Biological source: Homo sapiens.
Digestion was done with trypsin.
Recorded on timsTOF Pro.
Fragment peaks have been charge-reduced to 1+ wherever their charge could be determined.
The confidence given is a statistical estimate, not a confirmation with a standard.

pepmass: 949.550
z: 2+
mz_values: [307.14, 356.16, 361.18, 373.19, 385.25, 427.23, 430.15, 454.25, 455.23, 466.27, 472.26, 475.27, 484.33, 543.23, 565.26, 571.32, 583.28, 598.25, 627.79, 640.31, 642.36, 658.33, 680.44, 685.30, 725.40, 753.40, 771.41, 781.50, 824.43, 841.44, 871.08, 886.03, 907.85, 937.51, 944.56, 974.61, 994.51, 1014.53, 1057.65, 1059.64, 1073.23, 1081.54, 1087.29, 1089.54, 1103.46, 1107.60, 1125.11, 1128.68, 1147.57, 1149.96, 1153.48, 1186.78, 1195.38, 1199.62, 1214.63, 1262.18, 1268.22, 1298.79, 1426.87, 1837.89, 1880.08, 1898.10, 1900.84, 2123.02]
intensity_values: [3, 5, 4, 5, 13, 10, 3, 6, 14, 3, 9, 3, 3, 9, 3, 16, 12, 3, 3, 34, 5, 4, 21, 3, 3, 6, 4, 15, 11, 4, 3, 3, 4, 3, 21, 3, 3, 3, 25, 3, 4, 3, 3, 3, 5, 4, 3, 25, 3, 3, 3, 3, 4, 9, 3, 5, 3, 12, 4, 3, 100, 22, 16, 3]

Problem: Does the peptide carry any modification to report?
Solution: No.

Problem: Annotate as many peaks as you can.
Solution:
385.25  y_3+ +LPR
484.33  y_4+ +V
680.44  y_6+ +PV
781.50  y_7+ +T
944.56  y_8+ +Y
1057.65  y_9+ +L
1128.68  y_10+ +A
1298.79  y_12+ +GL
373.19  b_3+ +QPF
472.26  b_4+ +V
841.44  b_8+
356.16  b_3-NH3+
454.25  b_4-H2O+
455.23  b_4-NH3+
583.28  b_5-NH3+
640.31  b_6-NH3+
753.40  b_7-NH3+
824.43  b_8-NH3+
937.51  b_9-NH3+
1898.10  p+
642.36  int(PFVQGL)

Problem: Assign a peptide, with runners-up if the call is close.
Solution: QPFVQGLALYTPVVLPR
How sure: 0.99
Alternative assignments: none found

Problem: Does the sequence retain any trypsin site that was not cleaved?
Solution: Missed sites: 0.

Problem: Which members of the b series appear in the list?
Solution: b3, b4 and b8.

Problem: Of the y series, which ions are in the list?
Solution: y3, y4, y6, y7, y8, y9, y10 and y12.